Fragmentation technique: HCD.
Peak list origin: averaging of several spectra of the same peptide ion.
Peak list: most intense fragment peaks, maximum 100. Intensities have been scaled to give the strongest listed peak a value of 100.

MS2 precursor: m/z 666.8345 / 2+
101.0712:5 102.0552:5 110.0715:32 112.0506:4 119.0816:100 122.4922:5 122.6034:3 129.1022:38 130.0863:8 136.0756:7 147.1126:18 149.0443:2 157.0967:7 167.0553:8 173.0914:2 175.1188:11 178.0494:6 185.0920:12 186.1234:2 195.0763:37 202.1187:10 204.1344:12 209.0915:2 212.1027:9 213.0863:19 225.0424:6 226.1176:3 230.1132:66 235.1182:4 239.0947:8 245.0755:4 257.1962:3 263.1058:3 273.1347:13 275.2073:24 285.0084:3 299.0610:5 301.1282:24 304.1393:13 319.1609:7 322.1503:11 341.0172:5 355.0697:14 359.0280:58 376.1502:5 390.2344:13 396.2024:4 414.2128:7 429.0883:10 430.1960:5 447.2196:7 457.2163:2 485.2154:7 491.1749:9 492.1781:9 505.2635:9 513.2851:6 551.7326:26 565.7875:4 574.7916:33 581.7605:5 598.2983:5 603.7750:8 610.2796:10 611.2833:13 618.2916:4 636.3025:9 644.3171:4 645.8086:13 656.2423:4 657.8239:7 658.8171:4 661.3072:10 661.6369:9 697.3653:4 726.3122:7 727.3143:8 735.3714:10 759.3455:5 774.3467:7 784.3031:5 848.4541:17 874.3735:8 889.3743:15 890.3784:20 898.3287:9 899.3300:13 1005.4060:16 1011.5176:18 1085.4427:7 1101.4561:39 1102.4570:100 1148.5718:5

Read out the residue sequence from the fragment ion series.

Neutral mass 1331.654 Da (precursor m/z 666.8345, 2+).

The y series is read from the C-terminus and starts from water plus a proton (19.018):
y1 147.1126: +128.0948 = K
y2 275.2073: +128.0947 = K
y3 390.2344: +115.0271 = D
y4 505.2635: +115.0291 = a mass that would fit D
y5 636.3025: +131.0390 = M
y6 735.3714: +99.0689 = V
y7 848.4541: +113.0827 = L/I
y8 1011.5176: +163.0635 = Y
y9 1148.5718: +137.0542 = H
From the final y ion to the whole peptide (MH+): 184.09 = possibly P + S (order not shown)

The b ladder begins at 1.007 (a proton) and is read from the N-terminus:
b2 185.0920: +184.0847 = possibly P + S (order not shown)
b3 322.1503: +137.0583 = H
b4 485.2154: +163.0651 = Y
b5 598.2983: +113.0829 = L/I
b6 697.3653: +99.0670 = V

Putting the steps together: <gap 184.0847>HYLVM<gap 115.0291>DKK. This is not a full sequence. Mass does not tell L from I, so L stands for either.

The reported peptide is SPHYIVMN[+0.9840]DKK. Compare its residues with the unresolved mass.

SP accounts for the 184.0847 gap (calc. 184.085).
N[+0.9840] accounts for the 115.0291 gap (calc. 115.027).
The whole peptide comes to 1331.654 Da, against 1331.654 measured.

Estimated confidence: high
Matched peaks:
147.1126  y1
275.2073  y2
390.2344  y3
505.2635  y4
636.3025  y5
735.3714  y6
848.4541  y7
1011.5176  y8
1148.5718  y9
574.7916  y9^2
185.0920  b2
322.1503  b3
485.2154  b4
598.2983  b5
697.3653  b6
129.1022  y1-18
130.0863  y1-17
257.1962  y2-18
618.2916  y5-18
565.7875  y9-18^2
304.1393  b3-18
157.0967  a2
457.2163  a4
657.8239  prec-18^2
414.2128  internal HYI
513.2851  internal HYIV
110.0715  imm. H
136.0756  imm. Y